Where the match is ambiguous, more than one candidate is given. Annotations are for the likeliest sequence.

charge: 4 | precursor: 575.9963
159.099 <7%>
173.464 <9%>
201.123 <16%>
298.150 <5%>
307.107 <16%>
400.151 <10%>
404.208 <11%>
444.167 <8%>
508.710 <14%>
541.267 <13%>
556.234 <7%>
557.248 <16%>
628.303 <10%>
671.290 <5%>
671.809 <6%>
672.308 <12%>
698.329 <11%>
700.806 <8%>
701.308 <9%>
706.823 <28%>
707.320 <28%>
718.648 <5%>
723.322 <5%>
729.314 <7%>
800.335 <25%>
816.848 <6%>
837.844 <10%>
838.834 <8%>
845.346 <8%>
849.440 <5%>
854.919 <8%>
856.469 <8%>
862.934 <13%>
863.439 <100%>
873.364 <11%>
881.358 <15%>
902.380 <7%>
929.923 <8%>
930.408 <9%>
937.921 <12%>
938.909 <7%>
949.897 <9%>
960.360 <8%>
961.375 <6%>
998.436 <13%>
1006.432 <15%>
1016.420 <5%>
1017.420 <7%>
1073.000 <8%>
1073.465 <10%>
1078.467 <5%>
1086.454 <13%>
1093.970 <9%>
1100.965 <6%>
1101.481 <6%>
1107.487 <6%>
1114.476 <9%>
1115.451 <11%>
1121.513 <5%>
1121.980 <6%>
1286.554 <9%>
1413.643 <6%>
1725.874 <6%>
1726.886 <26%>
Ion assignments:
m/z 307.11: c2
m/z 404.21: z3
m/z 444.17: c3
m/z 508.71: z9++
m/z 541.27: z4
m/z 557.25: c4
m/z 628.30: z5
m/z 671.29: c5
m/z 671.81: z12++
m/z 700.81: c11++
m/z 701.31: c11++ isotope
m/z 729.31: c12++
m/z 800.34: c6
m/z 837.84: c14++
m/z 845.35: z7
m/z 873.36: z15++
m/z 881.36: c15++
m/z 902.38: z8
m/z 929.92: z16++
m/z 949.90: c16++
m/z 960.36: c7
m/z 998.44: z17++
m/z 1006.43: c17++
m/z 1016.42: z9
m/z 1017.42: z9+H
m/z 1073.47: c8
m/z 1078.47: z18++
m/z 1086.45: c18++
m/z 1286.55: c10
Rank 1: EC[+57.0215]HINEC[+57.0215]LVNNGGC[+57.0215]SHIC[+57.0215]K
Confidence: almost certain
Also possible: none close
PTMs: carbamidomethylation on C2, carbamidomethylation on C7, carbamidomethylation on C14 and carbamidomethylation on C18
Monoisotopic mass: 2299.9555 Da
Error: +0.3 ppm
Organism: Mus musculus
Observed mass: 2299.956 Da

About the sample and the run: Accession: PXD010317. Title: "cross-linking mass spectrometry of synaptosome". Sample: Mus musculus. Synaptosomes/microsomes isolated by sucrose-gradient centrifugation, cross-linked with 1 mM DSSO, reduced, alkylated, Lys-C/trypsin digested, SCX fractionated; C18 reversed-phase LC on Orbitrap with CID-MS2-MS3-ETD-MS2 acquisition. Sample conditions: run type: fraction series; strain: C57BL/6; material: hippocampus; extract: synaptosome fraction; treatment: DSSO cross-linking; fraction: SCX fraction 19. enzyme=trypsin. The instrument was LTQ Orbitrap Elite, and the fragmentation method was ETD.